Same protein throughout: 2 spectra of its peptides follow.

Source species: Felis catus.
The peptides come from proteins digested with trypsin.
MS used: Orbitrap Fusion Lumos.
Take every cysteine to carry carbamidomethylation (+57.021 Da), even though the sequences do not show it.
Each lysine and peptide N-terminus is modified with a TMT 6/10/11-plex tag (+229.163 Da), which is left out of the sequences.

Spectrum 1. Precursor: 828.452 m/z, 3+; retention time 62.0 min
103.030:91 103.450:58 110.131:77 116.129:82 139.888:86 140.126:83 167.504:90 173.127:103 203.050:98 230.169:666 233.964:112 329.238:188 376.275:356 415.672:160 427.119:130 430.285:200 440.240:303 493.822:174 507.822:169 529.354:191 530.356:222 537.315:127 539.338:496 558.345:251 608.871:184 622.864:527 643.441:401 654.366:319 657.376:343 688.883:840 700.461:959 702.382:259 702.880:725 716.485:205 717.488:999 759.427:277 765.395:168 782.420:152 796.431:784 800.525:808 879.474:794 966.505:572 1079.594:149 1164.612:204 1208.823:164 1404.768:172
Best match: AKEVGATECISPQDYK (confidence 0.99)
Labelled peaks: y(5) (879.47), b(9)²⁺ (702.88), tag ion (230.17), y(6) (966.51), b(8)²⁺ (622.86), y(2) (539.34), y(1) (376.28), y(3) (654.37), y(5)²⁺ (440.24), b(10)²⁺ (759.43), b(7)²⁺ (558.35), b(9) (1404.77), b(6)²⁺ (507.82), y(4)-NH3 (765.40), y(4) (782.42), y(7) (1079.59)

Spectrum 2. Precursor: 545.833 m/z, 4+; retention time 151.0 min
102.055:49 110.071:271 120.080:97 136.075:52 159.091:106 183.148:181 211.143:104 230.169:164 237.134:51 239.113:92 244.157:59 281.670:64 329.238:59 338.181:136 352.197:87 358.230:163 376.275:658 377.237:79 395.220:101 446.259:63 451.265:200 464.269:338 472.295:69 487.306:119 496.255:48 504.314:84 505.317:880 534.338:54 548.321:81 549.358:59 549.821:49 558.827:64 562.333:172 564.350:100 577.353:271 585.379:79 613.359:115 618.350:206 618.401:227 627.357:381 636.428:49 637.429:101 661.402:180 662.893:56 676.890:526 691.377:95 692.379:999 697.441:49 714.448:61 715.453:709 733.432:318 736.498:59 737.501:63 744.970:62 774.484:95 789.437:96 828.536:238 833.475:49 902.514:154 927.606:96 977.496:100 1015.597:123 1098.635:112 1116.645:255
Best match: FSLDPLITHVLPLEK (confidence 0.99)
Labelled peaks: b(4) (692.38), y(2) (505.32), y(4) (715.45), y(1) (376.28), b(10)²⁺ (676.89), b(9)²⁺ (627.36), b(2) (464.27), b(11)²⁺ (733.43), imm(H) (110.07), b(3) (577.35), b(8) (1116.65), y(5) (828.54), y(3) (618.40), b(9)-H2O²⁺ (618.35), int(ITHV) (451.27), int(PL-CO) (183.15), int(PLITHV) (661.40), int(PLITH) (562.33), tag ion (230.17), y(4)²⁺ (358.23), b(6) (902.51), int(THV) (338.18), b(7) (1015.60), y(2)-H2O (487.31), b(8)-H2O (1098.64), int(PL) (211.14), imm(F) (120.08), y(6) (927.61), b(5) (789.44), int(TH) (239.11), int(ITH) (352.20), b(1) (377.24), b(2)-H2O (446.26), y(11)²⁺ (744.97), a(3) (549.36), y(2)-H2O²⁺ (244.16), int(HV) (237.13), imm(E) (102.06), y(4)-H2O (697.44)

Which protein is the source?
alcohol dehydrogenase (ADH1C, A0ABI7ZWV5).

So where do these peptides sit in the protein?
AKEVGATECISPQDYK (233-248), FSLDPLITHVLPLEK (341-355).

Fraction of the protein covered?
31 of 375 amino acid residues (8%).